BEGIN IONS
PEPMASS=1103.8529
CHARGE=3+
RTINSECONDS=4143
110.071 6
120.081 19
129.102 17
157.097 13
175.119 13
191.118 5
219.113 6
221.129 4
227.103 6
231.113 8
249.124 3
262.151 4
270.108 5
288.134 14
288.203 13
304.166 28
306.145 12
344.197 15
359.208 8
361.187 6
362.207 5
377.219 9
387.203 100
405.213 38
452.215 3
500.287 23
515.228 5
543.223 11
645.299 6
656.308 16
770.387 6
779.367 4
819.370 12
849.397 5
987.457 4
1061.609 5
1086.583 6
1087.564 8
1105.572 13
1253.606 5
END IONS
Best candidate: [+43.0058]-IFTLPGDC[+57.0215]LIYPAHDYHGFTVSTVEEER (confidence 90%)
Mods: carbamylation on the N-terminus and carbamidomethylation on C8 | Theoretical neutral mass: 3308.5448 Da | Cleavages seen: 7 of 27 | Protein match: Persulfide dioxygenase ETHE1, mitochondrial (ETHE1, O95571) | Taxon: Homo sapiens | Neutral mass: 3308.537 Da
Identified fragments: 387.203 [b3-H2O], 405.213 [b3], 304.166 [b2], 500.287 [b4-H2O], 120.081 [imm(F)], 129.102 [a1], 656.308 [int(PGDC[+57.0215]LI)], 344.197 [int(FTL-H2O)], 288.134 [int(GFT-H2O)], 157.097 [b1], 175.119 [y1], 306.145 [int(GFT)], 543.223 [int(PGDC[+57.0215]L)], 377.219 [a3], 231.113 [int(FT-H2O)], 110.071 [imm(H)], 270.108 [int(PGD)], 1253.606 [y11], 362.207 [int(FTL)], 849.397 [y7], 987.457 [y17++], 221.129 [int(FT-CO)], 249.124 [int(FT)]

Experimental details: The biological source of the sample is Homo sapiens. Sample details: clinical group: histologically normal; time: adult; material: monocytes; extract: basic reversed-phase peptide fractionation; method: basic reversed-phase fractionation, LTQ Orbitrap Velos; fraction: 01. Proteins were digested with trypsin. Note that fragmentation was by HCD.